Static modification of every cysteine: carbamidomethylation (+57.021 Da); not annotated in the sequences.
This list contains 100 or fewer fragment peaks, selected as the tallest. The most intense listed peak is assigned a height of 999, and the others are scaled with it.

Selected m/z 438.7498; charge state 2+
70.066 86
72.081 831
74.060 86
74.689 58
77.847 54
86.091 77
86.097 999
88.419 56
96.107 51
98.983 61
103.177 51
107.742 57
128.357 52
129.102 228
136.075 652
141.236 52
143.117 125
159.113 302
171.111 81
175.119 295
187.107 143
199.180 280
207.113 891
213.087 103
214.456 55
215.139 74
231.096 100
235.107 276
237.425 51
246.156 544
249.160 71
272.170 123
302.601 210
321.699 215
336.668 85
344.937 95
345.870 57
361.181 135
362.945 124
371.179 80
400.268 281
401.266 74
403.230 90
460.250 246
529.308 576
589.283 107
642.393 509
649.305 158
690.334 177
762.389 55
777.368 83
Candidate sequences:
* AYLEKPR: 99%
PTMs: none
Calculated monoisotopic mass: 875.4865 Da
Precursor error: -1.7 ppm
Cleavages seen: 6 of 6
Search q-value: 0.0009
Organism: Aspergillus brasiliensis
Precursor neutral mass: 875.485 Da
Order not shown by the fragments: none
Fragment annotation: 70.066 [immonium P], 86.097 [immonium L/I], 136.075 [immonium Y], 175.119 [y1], 207.113 [a2], 235.107 [b2], 272.170 [y2], 321.699 [y5^2], 400.268 [y3], 403.230 [y6^2], 529.308 [y4], 642.393 [y5]

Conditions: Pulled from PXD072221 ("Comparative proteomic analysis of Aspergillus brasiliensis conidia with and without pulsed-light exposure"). Sampled organism(s): Aspergillus brasiliensis CBS 101740. Digestion of the proteins employed trypsin. Instrument: Q Exactive HF.